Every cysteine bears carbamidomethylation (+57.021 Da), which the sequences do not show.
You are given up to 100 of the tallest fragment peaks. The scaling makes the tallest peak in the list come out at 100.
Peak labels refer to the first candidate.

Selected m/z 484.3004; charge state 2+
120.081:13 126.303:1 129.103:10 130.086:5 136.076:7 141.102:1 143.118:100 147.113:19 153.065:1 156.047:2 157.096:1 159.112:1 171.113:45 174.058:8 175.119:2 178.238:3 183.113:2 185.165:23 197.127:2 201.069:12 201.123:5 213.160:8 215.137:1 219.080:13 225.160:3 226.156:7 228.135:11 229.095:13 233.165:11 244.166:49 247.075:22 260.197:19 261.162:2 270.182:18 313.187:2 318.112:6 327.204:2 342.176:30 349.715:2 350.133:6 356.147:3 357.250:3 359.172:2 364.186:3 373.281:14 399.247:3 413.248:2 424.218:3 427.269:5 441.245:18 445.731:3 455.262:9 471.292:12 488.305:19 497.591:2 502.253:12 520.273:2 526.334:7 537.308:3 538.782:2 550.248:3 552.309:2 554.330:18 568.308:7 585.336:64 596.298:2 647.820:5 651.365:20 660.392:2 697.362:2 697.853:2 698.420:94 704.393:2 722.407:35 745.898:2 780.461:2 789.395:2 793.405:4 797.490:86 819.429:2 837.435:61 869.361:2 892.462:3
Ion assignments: 147.113: y1 | 244.166: y2 | 357.250: y3 | 471.292: y4 | 585.336: y5 | 698.420: y6 | 349.715: y6++ | 797.490: y7 | 399.247: y7++ | 171.113: b2 | 270.182: b3 | 129.103: y1-H2O | 130.086: y1-NH3 | 226.156: y2-H2O | 568.308: y5-NH3 | 780.461: y7-NH3 | 143.118: a2 | 185.165: internal IV-CO | 213.160: internal IV | 228.135: internal IN | 229.095: internal NN | 327.204: internal VIN | 342.176: internal INN | 441.245: internal VINN | 455.262: internal INNL
Rank 1: GIVINNLPK
P(correct): 99%
Alternative assignments: none in contention
PTMs: none
Molecular formula: C44H78N12O12
Precursor mass error: +0.0 ppm
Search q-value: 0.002
Protein's organism: Trichoplusia ni
Observed mass: 966.586 Da
Order not fixed by the main ion series: G1-I2

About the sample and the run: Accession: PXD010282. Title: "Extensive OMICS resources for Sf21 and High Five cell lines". Species in the dataset: Spodoptera frugiperda and Trichoplusia ni. Sample details: strain: High Five; material: cells; extract: tryptic peptides, high pH reversed-phase prefractionated; method: MaxQuant Andromeda peak list, HCD FTMS. The digesting enzyme was trypsin. Note that fragments of known charge are reported as if singly charged.